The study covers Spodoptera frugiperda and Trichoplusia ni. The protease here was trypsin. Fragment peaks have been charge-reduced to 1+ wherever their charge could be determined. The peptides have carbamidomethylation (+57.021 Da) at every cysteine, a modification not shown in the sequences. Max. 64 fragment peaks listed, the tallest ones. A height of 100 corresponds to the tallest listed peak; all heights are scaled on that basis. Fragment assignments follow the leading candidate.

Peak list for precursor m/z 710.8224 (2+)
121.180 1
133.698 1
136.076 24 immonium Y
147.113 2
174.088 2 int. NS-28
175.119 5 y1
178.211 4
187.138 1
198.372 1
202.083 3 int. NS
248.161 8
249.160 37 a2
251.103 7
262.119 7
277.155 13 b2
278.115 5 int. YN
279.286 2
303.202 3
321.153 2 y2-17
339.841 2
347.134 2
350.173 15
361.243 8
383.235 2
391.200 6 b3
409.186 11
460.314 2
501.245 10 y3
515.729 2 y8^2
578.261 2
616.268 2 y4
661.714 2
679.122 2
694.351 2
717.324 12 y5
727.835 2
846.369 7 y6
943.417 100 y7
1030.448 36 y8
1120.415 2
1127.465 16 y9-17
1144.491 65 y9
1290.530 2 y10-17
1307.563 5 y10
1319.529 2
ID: LYNSPETDYYR (confidence 99%)
Modified residues: none | Error: -0.3 ppm | Bonds covered: 9 of 10 | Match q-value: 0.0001 | Source protein: histone acetyltransferase (LOC113499825, A0A7E5W696) | Neutral mass: 1419.630 Da